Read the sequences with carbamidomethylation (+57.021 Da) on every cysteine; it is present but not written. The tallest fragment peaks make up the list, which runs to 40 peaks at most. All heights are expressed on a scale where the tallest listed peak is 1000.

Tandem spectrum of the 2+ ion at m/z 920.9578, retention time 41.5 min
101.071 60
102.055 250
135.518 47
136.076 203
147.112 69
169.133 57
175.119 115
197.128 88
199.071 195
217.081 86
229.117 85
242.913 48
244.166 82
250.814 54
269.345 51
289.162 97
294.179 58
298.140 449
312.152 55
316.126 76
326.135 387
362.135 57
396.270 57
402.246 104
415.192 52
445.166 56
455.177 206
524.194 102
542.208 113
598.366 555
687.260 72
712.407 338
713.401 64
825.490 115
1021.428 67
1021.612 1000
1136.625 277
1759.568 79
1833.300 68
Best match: (-17.03)-QDVESYDPVLNPVLNR
Confidence: almost certain, 99%
Share of listed intensity explained: 79% | Cleavages seen: 10 of 15 | Protein's organism: Homo sapiens | Order not fixed by the main ion series: Q1-V3, Y6-D7, P8-V9, P12-V13
Explained peaks: 101.071 immonium Q; 102.055 immonium E; 136.076 immonium Y; 169.133 int(PV-CO); 175.119 y1; 197.128 int(PV); 199.071 a2; 217.081 int(ES); 229.117 int(VE); 289.162 y2; 298.140 a3; 312.152 int(DPV); 326.135 b3; 402.246 y3; 455.177 b4; 524.194 b5-H2O; 542.208 b5; 598.366 y5; 687.260 b6-H2O; 712.407 y6; 825.490 y7; 1021.612 y9

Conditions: The sample was obtained from Homo sapiens. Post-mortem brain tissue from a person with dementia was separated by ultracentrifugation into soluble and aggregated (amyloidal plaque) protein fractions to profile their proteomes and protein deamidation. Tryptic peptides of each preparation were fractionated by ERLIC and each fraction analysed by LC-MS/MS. Experimental condition: run type: fraction series; material: post-mortem brain tissue; clinical group: dementia; fraction: ERLIC fraction 15. Acquired with HCD fragmentation.